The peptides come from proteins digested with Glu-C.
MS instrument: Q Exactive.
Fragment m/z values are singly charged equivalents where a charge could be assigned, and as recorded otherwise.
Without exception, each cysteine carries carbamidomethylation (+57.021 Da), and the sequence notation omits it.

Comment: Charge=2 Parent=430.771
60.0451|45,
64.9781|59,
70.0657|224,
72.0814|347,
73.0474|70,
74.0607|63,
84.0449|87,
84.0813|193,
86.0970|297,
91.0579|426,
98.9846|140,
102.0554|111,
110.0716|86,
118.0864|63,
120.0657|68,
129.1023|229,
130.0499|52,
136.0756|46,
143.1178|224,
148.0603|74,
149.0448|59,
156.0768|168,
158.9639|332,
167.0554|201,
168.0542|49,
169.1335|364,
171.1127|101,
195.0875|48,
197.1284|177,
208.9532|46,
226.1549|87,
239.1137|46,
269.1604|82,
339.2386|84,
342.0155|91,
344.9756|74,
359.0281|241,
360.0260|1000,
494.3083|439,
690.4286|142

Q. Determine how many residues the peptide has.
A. Residues: 8.

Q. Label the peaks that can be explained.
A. 156.0768 y1; 269.1604 y2; 494.3083 y4; 690.4286 y6; 171.1127 b2; 143.1178 a2; 339.2386 int PKI; 70.0657 Imm-P; 72.0814 Imm-V; 84.0813 Imm-K-NH3; 86.0970 Imm-L/I; 110.0716 Imm-H

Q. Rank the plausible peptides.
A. VAPVPKIH
How sure: 0.99